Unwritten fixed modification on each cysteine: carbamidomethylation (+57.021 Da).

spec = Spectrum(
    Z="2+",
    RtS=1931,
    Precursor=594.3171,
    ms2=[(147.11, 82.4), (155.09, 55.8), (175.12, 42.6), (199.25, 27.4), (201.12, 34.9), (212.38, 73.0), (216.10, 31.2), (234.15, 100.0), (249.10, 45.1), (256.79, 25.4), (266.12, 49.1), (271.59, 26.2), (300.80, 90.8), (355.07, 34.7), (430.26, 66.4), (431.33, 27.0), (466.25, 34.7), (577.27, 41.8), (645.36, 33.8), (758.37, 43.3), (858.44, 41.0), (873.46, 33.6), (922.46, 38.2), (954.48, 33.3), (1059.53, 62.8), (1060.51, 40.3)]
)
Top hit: KADIDQSPVSK
Reliability: 99%
Not ruled out: -
Mass error: +0.2 ppm
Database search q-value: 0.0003
Protein's organism: Rattus norvegicus
Peak assignments:
y(1) 147.11
y(2) 234.15
y(4) 430.26
y(6) 645.36
b(7) 758.37
y(8) 873.46
b(9) 954.48
y(10) 1059.53

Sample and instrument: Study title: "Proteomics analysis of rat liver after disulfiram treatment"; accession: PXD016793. Source organism: Rattus norvegicus. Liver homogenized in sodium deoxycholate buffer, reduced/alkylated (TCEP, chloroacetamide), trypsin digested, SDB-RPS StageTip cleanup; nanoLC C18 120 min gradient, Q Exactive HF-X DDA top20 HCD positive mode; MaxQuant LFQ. The sample: strain: Sprague-Dawley; material: liver; treatment: disulfiram; dose: 100 mg/kg body weight; medium: standard diet; time: 12 weeks. Digestion protease: trypsin. Fragmentation type: HCD.